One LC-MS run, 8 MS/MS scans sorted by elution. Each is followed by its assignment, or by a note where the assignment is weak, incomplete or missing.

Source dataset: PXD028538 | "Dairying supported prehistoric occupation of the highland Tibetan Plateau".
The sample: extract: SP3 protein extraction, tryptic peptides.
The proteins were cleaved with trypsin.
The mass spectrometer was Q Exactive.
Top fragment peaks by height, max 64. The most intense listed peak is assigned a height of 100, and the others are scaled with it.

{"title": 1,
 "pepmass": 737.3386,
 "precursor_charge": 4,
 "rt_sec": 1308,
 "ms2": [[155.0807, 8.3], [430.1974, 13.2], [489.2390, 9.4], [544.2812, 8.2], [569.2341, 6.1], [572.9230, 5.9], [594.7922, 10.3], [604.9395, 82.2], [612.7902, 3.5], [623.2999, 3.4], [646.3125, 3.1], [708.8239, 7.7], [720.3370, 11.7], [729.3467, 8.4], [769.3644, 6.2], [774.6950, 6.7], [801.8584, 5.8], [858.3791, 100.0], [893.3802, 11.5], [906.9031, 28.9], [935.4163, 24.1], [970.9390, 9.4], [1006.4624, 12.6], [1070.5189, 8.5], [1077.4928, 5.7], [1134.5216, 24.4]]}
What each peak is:
489.2390: y5
430.1974: y9(2+)
708.8239: y15(2+)
801.8584: y17(2+) +GE
858.3791: y18(2+) +P(ox)
906.9031: y19(2+) +P
604.9395: y19(3+)
935.4163: y20(2+) +G
970.9390: y21(2+) +A
155.0807: b2 +GP
569.2341: b6
893.3802: b10
1006.4624: b11 +L
1077.4928: b12 +A
1134.5216: b13 +G
1070.5189: b13-CH4SO
Leading candidate: GPP(ox)GPM(ox)GP(ox)PGLAGPP(ox)GESGREGAP(ox)GAEGSP(ox)GR
ID confidence: 0.10
Runners-up: GPPGP(ox)M(ox)GPP(ox)GLAGPP(ox)GESGREGAP(ox)GAEGSP(ox)GR, 0.10; GPP(ox)GP(ox)MGP(ox)PGLAGPP(ox)GESGREGAP(ox)GAEGSP(ox)GR, 0.05; another sequence or form, 0.75
The fragments leave the site open.
Observed mass: 2945.325 Da

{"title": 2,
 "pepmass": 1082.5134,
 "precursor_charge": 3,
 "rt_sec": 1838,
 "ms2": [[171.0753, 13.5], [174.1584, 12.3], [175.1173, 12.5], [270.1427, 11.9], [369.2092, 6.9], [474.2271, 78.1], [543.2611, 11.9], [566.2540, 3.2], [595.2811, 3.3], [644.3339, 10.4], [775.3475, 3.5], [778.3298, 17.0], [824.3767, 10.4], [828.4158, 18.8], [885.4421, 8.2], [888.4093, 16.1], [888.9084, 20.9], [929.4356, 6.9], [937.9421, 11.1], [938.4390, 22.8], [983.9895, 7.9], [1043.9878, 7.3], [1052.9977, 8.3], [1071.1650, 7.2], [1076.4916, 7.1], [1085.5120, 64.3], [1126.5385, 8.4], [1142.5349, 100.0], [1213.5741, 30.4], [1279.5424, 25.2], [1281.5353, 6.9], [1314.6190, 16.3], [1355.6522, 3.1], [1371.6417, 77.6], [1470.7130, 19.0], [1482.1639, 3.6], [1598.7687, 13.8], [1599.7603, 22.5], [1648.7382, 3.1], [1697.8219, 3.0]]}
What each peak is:
175.1173: y1 +R
474.2271: y4 +P(ox)GE
644.3339: y6 +GL
828.4158: y8 +PS
885.4421: y9 +G
1085.5120: y11 +P(ox)S
543.2611: y11(2+)
1142.5349: y12 +G
1213.5741: y13 +A
1314.6190: y14 +T
1371.6417: y15 +G
1470.7130: y16 +V
1598.7687: y18 +GA
1697.8219: y19 +V
983.9895: y22(2+) +P(ox)GV
566.2540: b7
1279.5424: b14
824.3767: b18(2+)
888.4093: b20(2+) +GA
937.9421: b21(2+) +V
929.4356: b21-NH3(2+)
1043.9878: b24-NH3(2+)
171.0753: P(ox)G internal
270.1427: P(ox)GV internal
369.2092: P(ox)GVV internal
888.9084: b20(2+) 13C
938.4390: b21(2+) 13C
1599.7603: y18 13C
Leading candidate: GPSGPP(ox)GP(ox)DGNKGEP(ox)GVVGAVGTAGP(ox)SGPSGLP(ox)GER
ID confidence: 0.15
Runners-up: GP(ox)SGPP(ox)GPDGNKGEP(ox)GVVGAVGTAGP(ox)SGPSGLP(ox)GER, 0.10; GP(ox)SGPPGP(ox)DGNKGEP(ox)GVVGAVGTAGP(ox)SGPSGLP(ox)GER, 0.10; another sequence or form, 0.65
The fragments leave the site open.
Observed mass: 3244.518 Da

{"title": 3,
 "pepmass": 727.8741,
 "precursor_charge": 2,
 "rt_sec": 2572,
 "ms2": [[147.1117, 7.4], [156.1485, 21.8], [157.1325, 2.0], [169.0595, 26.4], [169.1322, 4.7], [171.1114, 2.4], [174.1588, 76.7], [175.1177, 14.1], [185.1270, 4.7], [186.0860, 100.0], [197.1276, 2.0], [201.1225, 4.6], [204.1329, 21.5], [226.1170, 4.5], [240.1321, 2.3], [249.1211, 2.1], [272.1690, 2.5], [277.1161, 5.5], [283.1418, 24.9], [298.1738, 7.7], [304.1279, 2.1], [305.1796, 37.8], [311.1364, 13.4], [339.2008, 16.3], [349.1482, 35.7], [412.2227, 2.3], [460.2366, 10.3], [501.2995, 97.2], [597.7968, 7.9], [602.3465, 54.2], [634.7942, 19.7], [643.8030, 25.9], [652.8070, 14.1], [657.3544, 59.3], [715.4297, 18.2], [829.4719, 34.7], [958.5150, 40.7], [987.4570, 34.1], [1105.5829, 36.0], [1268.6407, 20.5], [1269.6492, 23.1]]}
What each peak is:
147.1117: y1 +K
204.1329: y2 +G
305.1796: y3 +T
501.2995: y5 +PV
602.3465: y6 +T
715.4297: y7 +I
829.4719: y8 +N
958.5150: y9 +E
1105.5829: y10 +F
1268.6407: y11 +Y
186.0860: b2 +GQ
349.1482: b3 +Y
169.0595: b2-NH3
169.1322: PV-CO internal
197.1276: PV internal
201.1225: VT internal
249.1211: FE-CO internal
277.1161: FE internal
283.1418: YF-CO internal
298.1738: TPV internal
311.1364: YF internal
1269.6492: y11 13C
Leading candidate: GQYFENITPVTGK picked at isotope +1
ID confidence: 0.99
Runners-up: nothing close
Share of listed intensity explained: 66% | Cleavages seen: 10 of 12 | Observed mass: 1453.734 Da (M+1 peak) | Order not fixed by the main ion series: G1-Q2, P9-V10

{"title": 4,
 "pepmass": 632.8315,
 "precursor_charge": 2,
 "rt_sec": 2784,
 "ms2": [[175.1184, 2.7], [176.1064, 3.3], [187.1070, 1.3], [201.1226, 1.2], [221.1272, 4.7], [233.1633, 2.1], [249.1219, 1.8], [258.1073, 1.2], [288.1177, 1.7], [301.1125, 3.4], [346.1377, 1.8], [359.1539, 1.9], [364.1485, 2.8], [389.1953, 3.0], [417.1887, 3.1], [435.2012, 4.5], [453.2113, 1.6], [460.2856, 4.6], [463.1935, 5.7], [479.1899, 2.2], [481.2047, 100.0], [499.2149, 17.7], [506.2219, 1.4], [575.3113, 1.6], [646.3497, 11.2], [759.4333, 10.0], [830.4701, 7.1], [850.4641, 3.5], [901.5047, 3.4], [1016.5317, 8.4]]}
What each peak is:
175.1184: y1 +R
460.2856: y4 +TLA
575.3113: y5 +D
646.3497: y6 +A
759.4333: y7 +I
830.4701: y8 +A
901.5047: y9 +A
1016.5317: y10 +N(deam)
249.1219: b2 +FT
364.1485: b3 +N(deam)
506.2219: b5 +AA
346.1377: b3-H2O
221.1272: a2
258.1073: N(deam)AA internal
288.1177: TN(deam)A internal
359.1539: TN(deam)AA internal
Leading candidate: FTN(deam)AAIADTLAR
ID confidence: 0.99
Runners-up: nothing close
Precursor error: +2.0 ppm | Share of listed intensity explained: 30% | Cleavages seen: 8 of 11 | Observed mass: 1263.648 Da | Order not fixed by the main ion series: F1-T2, T9-A11

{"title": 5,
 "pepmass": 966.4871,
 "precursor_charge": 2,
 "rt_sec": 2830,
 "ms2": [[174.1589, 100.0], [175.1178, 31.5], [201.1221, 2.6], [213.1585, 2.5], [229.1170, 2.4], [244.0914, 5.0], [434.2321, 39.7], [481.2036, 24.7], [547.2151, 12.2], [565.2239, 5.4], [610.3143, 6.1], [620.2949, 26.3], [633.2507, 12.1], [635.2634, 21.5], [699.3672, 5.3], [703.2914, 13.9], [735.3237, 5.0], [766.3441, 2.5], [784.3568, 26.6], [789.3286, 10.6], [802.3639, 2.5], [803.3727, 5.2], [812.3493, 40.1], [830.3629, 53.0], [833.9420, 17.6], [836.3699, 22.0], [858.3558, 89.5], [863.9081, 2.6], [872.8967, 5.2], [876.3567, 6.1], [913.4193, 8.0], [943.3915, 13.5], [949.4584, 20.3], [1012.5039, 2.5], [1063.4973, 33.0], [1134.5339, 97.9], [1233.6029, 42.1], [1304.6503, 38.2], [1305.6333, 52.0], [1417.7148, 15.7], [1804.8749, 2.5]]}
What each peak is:
175.1178: y1 +R
434.2321: y4 +SAT
620.2949: y6 +AD
735.3237: y7 +N(deam)
836.3699: y8 +T
949.4584: y9 +I
1063.4973: y10 +N
1134.5339: y11 +A
1233.6029: y12 +V
1304.6503: y13 +A
1417.7148: y14 +L
229.1170: b2 +VQ(deam)
699.3672: b7
610.3143: b6-H2O
201.1221: a2
244.0914: Q(deam)N internal
Leading candidate: VQ(deam)NATLAVANITN(deam)ADSATR
ID confidence: 0.95
Runners-up: nothing close
Precursor error: +0.0 ppm | Share of listed intensity explained: 42% | Cleavages seen: 12 of 18 | Observed mass: 1930.960 Da | Order not fixed by the main ion series: V1-Q2, N3-T5, A14-D15, S16-T18

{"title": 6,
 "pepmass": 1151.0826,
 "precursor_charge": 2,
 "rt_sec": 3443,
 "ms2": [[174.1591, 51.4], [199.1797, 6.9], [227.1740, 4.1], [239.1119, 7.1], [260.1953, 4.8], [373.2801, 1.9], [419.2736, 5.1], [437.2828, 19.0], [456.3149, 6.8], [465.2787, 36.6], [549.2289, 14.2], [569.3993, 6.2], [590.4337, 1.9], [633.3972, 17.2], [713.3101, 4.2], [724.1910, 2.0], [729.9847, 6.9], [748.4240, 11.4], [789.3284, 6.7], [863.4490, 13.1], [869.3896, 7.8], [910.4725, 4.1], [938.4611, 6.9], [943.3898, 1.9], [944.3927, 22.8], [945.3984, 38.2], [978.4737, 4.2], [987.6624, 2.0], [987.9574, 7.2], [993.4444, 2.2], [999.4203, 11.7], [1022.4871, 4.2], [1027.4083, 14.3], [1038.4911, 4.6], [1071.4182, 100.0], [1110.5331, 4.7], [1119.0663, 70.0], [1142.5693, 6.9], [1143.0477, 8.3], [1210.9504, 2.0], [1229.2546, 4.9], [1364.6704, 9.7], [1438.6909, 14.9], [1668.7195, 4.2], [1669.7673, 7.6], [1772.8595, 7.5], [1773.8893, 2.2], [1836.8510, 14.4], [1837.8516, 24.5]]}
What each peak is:
260.1953: y2 +IK
373.2801: y3 +L
633.3972: y5 +IM(ox)
748.4240: y6 +D
863.4490: y7 +N(deam)
978.4737: y8 +D
1836.8510: y16
227.1740: b2 +II
465.2787: b4 +TH
938.4611: b8
1438.6909: b13
456.3149: y4-CH4SO
569.3993: y5-CH4SO
1772.8595: y16-CH4SO
199.1797: a2
437.2828: a4
910.4725: a8
1119.0663: precursor-CH4SO(2+)
1837.8516: y16 13C
Leading candidate: IITHPNFN(deam)GNTLDN(deam)DIM(ox)LIK
ID confidence: 0.65
Runners-up: IITHPN(deam)FNGNTLDN(deam)DIM(ox)LIK, 0.20; IITHPNFNGN(deam)TLDN(deam)DIM(ox)LIK, 0.05
The fragments leave the site open.
Observed mass: 2300.151 Da

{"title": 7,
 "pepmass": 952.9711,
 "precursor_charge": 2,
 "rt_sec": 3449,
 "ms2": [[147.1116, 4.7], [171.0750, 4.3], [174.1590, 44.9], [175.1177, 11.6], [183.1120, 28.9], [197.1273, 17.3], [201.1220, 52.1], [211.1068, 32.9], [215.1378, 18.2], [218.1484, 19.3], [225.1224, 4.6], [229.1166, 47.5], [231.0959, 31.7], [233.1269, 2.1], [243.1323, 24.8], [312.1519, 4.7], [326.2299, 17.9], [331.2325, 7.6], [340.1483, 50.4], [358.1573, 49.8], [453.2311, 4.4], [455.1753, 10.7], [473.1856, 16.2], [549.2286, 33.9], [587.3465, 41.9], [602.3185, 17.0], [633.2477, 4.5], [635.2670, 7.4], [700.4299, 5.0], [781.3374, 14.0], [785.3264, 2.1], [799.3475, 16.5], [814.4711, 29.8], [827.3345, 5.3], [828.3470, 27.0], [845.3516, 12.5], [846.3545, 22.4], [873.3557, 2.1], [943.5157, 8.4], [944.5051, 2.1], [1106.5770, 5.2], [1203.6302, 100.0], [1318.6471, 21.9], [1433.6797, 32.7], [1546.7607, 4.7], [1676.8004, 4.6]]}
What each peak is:
147.1116: y1 +K
218.1484: y2 +A
331.2325: y3 +L
587.3465: y6 +GAQ
700.4299: y7 +L
814.4711: y8 +N
943.5157: y9 +E
1106.5770: y10 +Y
1203.6302: y11 +P
602.3185: y11(2+)
1318.6471: y12 +D
1433.6797: y13 +D
1546.7607: y14 +L
229.1166: b2 +EV
358.1573: b3 +E
211.1068: b2-H2O
340.1483: b3-H2O
453.2311: b4-H2O
201.1220: a2
215.1378: EL-CO internal
225.1224: EL-H2O internal
243.1323: EL internal
473.1856: ELDD internal
Leading candidate: EVELDDPYENLGAQLAK picked at isotope +1
ID confidence: 0.99
Runners-up: nothing close
Share of listed intensity explained: 65% | Cleavages seen: 13 of 16 | Observed mass: 1903.928 Da (M+1 peak) | Order not fixed by the main ion series: E1-V2, G12-Q14

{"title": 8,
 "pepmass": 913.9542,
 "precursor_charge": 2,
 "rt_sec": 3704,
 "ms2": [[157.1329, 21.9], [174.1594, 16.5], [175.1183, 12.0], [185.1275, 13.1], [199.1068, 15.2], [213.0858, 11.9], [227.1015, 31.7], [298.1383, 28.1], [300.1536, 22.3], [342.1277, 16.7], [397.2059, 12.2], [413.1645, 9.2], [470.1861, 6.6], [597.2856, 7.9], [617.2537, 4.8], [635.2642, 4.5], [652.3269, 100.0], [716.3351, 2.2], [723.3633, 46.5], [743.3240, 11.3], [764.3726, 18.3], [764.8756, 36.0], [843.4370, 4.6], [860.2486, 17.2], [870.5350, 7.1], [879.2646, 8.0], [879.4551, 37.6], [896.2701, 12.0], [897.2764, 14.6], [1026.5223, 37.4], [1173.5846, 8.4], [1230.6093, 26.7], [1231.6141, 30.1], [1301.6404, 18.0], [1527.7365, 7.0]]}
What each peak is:
652.3269: y6
723.3633: y7 +A
879.4551: y9 +GV
1026.5223: y10 +F
1173.5846: y11 +F
1230.6093: y12 +G
1301.6404: y13 +A
1527.7365: y15 +PE
764.3726: y15(2+)
185.1275: b2 +AI
300.1536: b3 +N(deam)
397.2059: b4 +P
597.2856: b6 +EA
157.1329: a2
199.1068: PE-CO internal
213.0858: N(deam)P internal
227.1015: PE internal
298.1383: PEA internal
342.1277: N(deam)PE internal
413.1645: N(deam)PEA internal
1231.6141: y12 13C
Leading candidate: AIN(deam)PEAGFFGVAPGTSYK
ID confidence: 0.99
Runners-up: nothing close
Precursor error: +2.8 ppm | Share of listed intensity explained: 77% | Cleavages seen: 10 of 17 | Observed mass: 1825.894 Da | Order not fixed by the main ion series: A1-I2, G10-V11, P13-K18